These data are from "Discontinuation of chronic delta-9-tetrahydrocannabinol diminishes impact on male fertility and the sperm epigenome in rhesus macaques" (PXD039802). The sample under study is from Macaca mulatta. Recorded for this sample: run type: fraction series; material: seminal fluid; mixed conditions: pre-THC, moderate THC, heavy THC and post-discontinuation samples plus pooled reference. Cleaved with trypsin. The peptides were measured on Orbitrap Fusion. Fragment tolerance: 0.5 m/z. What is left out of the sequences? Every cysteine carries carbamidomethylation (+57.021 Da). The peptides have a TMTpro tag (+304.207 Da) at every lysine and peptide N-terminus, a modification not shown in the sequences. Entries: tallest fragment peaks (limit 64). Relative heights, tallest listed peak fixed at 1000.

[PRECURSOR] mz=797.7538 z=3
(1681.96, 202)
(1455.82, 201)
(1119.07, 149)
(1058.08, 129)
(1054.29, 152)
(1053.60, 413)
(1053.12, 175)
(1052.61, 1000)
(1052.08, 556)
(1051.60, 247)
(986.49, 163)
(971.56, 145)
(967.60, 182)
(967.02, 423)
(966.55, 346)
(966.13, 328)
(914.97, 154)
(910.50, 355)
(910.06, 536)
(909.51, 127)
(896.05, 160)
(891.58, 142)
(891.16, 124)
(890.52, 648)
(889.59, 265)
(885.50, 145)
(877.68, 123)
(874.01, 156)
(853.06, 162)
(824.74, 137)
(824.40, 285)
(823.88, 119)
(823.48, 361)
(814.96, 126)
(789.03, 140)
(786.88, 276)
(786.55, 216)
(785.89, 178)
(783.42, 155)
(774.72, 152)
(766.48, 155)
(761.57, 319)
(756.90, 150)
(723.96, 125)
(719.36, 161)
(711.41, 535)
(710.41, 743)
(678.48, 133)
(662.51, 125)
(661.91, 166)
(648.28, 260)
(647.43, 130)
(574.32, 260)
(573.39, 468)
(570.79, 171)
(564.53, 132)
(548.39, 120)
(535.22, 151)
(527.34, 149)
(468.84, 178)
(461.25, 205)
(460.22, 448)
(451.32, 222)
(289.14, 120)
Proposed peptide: N(deam)DLLEYSSLDLLHLGNNR
Confidence: near certain
Calculated monoisotopic mass: 2390.2402 Da | Error: -0.3 ppm | Share of listed intensity explained: 40% | Bonds covered: 13 of 17 | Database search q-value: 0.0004 | Source protein: SLIT and NTRK like family member 2 (SLITRK2, G7NRX2) | Position in protein: 393-410 | Stretches of unproven order: N1-D2, S8-L9, G15-N16, N17-R18
Marked peaks: {"289.14": "y2", "460.22": "y4", "468.84": "y8^2+", "527.34": "b6^2+", "535.22": "b2", "570.79": "b7^2+", "573.39": "y5", "648.28": "b3", "710.41": "y6", "719.36": "b10-H2O^2+", "761.57": "b4", "823.48": "y7", "890.52": "b5", "910.06": "b13^2+", "966.55": "b14^2+", "1051.60": "y9", "1052.08": "b16^2+", "1455.82": "b10", "1681.96": "b12"}